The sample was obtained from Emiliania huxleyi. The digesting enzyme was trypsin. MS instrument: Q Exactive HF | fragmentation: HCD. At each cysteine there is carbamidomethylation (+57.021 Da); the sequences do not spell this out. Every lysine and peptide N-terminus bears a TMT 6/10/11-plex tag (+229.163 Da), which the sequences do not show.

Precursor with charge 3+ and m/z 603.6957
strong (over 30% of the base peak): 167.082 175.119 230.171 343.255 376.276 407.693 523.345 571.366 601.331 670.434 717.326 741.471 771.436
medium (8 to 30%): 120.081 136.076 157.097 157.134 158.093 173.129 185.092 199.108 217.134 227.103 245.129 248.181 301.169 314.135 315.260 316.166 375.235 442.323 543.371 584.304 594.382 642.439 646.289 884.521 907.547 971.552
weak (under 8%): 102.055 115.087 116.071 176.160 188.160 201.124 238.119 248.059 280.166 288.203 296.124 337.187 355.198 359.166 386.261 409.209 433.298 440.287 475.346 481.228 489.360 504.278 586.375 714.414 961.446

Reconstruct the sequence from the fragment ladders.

Precursor m/z = 603.6957, charge = 3+, neutral mass = 1808.065 Da.

The y ladder begins at 19.018 (water plus a proton) and is read from the C-terminus:
y1 175.119: +156.101 = R
y2 288.203: +113.084 = L/I
y3 375.235: +87.032 = S
y4 504.278: +129.043 = E
y5 601.331: +97.053 = P
y6 714.414: +113.083 = L/I
y7 771.436: +57.022 = G
y8 884.521: +113.085 = L/I
y9 971.552: +87.031 = S
Intact peptide (MH+) less the final y ion: 837.52 = an unread stretch

Start at 1.007 (a proton) and follow the b series from the N-terminus:
b1 343.255: +342.248 = L/I with the terminal +229.16
b2 442.323: +99.068 = V
b3 571.366: +129.043 = E
b4 670.434: +99.068 = V
b5 741.471: +71.037 = A

Across the two ladders, b 741.471 to the complement of y 971.552: 97.06 = P

IVEVAPSIGLPESLR matches; calculated mass 1808.061 Da. The masses do not tell L from I, so that choice is not read from the ladders.

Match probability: 99%
Identified fragments:
m/z 102.06: imm(E)
m/z 157.10: PS-CO internal
m/z 158.09: y1-NH3
m/z 167.08: PS-H2O internal
m/z 173.13: SI-CO internal
m/z 175.12: y1
m/z 185.09: PS internal
m/z 199.11: PE-CO internal
m/z 201.12: SI internal
m/z 227.10: PE internal
m/z 230.17: cleaved tag
m/z 288.20: y2
m/z 296.12: PES-H2O internal
m/z 301.17: y5²⁺
m/z 314.14: PES internal
m/z 315.26: a1
m/z 343.26: b1
m/z 355.20: VAPS internal
m/z 375.24: y3
m/z 442.32: b2
m/z 504.28: y4
m/z 543.37: a3
m/z 571.37: b3
m/z 584.30: y5-NH3
m/z 601.33: y5
m/z 642.44: a4
m/z 670.43: b4
m/z 714.41: y6
m/z 741.47: b5
m/z 771.44: y7
m/z 884.52: y8
m/z 907.55: b7-H2O
m/z 971.55: y9